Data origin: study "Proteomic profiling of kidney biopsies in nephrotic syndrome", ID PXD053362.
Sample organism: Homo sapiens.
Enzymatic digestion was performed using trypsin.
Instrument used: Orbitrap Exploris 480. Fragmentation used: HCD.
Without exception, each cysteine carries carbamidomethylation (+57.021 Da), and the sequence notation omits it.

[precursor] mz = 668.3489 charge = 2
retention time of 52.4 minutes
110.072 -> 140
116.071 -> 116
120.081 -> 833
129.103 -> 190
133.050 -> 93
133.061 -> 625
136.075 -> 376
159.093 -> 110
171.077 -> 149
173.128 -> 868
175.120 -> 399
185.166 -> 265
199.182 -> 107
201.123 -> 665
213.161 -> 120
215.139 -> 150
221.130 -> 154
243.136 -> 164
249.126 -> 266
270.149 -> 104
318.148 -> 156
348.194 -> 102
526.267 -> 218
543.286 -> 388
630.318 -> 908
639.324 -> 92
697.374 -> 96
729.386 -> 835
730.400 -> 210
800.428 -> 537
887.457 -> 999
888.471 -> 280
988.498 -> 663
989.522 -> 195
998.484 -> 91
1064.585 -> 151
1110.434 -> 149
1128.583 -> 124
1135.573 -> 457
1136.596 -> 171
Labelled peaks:
- 175.120: y1
- 543.286: y5
- 630.318: y6
- 729.386: y7
- 800.428: y8
- 887.457: y9
- 988.498: y10
- 1135.573: y11
- 201.123: b2
- 348.194: b3
- 526.267: y5-NH3
- 173.128: a2
- 120.081: immonium F
Proposed peptide: SIFTSAVSPAAER (near certain, 99%)
Modified residues: none
Chemical formula: C58H94N16O20
Calculated mass: 1334.6830 Da
Share of listed intensity explained: 62%
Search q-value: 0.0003
Precursor neutral mass: 1334.683 Da
Cleavage: one end was not made by the enzyme
Order not fixed by the main ion series: S1-I2, P9-E12